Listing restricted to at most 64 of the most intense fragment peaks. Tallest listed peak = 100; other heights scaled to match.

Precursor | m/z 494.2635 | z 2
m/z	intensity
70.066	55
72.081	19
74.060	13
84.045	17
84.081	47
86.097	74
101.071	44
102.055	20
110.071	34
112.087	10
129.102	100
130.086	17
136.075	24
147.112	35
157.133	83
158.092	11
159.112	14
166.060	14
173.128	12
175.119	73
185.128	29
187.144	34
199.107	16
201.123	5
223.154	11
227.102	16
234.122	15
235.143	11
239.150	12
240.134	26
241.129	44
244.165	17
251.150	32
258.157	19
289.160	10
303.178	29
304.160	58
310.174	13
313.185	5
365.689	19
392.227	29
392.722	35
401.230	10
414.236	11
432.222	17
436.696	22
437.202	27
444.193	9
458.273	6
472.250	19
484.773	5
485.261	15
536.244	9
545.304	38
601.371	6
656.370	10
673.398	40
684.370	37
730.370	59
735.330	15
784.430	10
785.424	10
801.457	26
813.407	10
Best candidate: TRPSLEER [more likely than not, 80%]
Measured neutral mass: 986.512 Da
Fragment annotation:
ion	m/z
Imm-L/I	86.097
y1	175.119
y6	730.370
y2	304.160
Imm-P	70.066
b2-NH3	241.129
b6	684.370
Imm-E	102.055
y6^2	365.689
b2	258.157
Imm-E-H2O	84.045
prec-H2O^2	485.261
a1	74.060
y1-NH3	158.092
b7	813.407
a6	656.370
Imm-R-NH3	112.087
Probable second peptide in the scan: AIQKLEQR/2 at m/z 493.29, with b2 185.128, y2 303.178, b3 313.185, y3 432.222, y4 545.304, y5 673.398, y6 801.457

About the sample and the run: The sample was obtained from Nasonia vitripennis. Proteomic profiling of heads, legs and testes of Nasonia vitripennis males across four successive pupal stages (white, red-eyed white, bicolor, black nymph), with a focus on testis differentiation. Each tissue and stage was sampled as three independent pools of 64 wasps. Peptides were generated by digestion with trypsin. Data were collected on Q Exactive HF.